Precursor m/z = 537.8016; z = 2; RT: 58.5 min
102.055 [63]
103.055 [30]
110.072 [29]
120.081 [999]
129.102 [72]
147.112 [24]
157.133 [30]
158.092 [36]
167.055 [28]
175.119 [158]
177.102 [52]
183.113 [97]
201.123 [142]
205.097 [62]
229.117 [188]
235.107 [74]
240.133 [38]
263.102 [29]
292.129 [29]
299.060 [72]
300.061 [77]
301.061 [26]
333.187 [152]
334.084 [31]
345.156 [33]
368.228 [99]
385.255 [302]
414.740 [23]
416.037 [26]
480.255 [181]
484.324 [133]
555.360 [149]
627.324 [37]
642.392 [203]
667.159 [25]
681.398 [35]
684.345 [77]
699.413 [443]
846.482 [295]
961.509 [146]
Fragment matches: [(120.08, "imm F"), (158.09, "y1-NH3"), (175.12, "y1"), (177.10, "int(FG-CO)"), (201.12, "a2"), (205.10, "int(FG)"), (229.12, "b2"), (235.11, "int(DF-CO)"), (263.10, "int(DF)"), (292.13, "int(FGS)"), (368.23, "y3-NH3"), (385.26, "y3"), (414.74, "y8-H2O^2"), (484.32, "y4"), (555.36, "y5"), (642.39, "y6"), (681.40, "y7-H2O"), (699.41, "y7"), (846.48, "y8"), (961.51, "y9")]
Candidate sequences: {"LDFGSAVPLR": "99%"}
Source protein: Deleted in lung and esophageal cancer protein 1 (DLEC1, Q9Y238)
Location: 1100-1109
Organism: Homo sapiens
Precursor neutral mass: 1073.589 Da
Order taken from the database: P8-L9

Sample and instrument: Sample origin: Homo sapiens. Sample conditions: material: ejaculated spermatozoa. Protease for the digest: trypsin. Fragmentation was carried out by HCD.